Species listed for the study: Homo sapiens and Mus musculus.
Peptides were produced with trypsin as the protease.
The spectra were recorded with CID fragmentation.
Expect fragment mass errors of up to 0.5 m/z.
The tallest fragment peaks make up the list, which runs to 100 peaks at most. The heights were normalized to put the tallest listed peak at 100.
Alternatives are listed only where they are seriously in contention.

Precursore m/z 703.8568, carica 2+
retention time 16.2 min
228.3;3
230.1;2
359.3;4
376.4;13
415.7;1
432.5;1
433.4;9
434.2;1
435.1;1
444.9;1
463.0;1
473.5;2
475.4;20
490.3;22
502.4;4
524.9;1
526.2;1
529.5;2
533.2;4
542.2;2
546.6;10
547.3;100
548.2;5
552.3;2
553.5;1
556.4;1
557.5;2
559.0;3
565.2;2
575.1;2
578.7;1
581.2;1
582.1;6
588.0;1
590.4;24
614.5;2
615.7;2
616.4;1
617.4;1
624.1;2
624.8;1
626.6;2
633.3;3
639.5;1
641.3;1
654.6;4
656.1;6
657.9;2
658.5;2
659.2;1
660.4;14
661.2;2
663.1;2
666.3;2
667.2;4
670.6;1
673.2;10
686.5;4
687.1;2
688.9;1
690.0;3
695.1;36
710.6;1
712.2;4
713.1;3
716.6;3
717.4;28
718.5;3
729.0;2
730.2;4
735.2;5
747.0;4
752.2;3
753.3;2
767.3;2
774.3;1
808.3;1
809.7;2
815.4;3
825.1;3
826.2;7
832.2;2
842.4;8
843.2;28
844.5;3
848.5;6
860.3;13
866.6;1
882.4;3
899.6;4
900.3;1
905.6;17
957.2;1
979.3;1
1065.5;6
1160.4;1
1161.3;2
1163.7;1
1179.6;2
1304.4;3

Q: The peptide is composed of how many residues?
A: Residues: 12.

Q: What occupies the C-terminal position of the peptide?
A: It is lysine (K).

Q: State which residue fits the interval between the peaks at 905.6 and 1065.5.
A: The gap is 159.9, which matches cysteine (C) with carbamidomethylation, residue mass 160.0.

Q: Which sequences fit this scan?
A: LNNC(+57.02)GMGIGGGK(+229.16) (99%)

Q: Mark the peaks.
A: 228.3 is b2, 376.4 is y1, 433.4 is y2, 490.3 is y3, 502.4 is b4, 542.2 is b5-NH3, 547.3 is y4, 548.2 is y4 13C, 590.4 is y10++, 660.4 is y5, 661.2 is y5 13C, 673.2 is b6-NH3, 695.1 is p-H2O++, 717.4 is y6, 718.5 is y6 13C, 730.2 is b7-NH3, 842.4 is b8-H2O, 843.2 is b8-NH3, 848.5 is y7, 860.3 is b8, 905.6 is y8, 1065.5 is y9

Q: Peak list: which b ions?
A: b2, b4 and b8.

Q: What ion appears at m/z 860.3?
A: You are looking at b8 at m/z 860.3, which corresponds to the first 8 residues (LNNCGMGI), charge 1+.

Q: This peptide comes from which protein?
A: Ran GTPase-activating protein 1 (RANGAP1, P46060, Homo sapiens), residues 149 to 160; number of other genes with the same peptide: 1.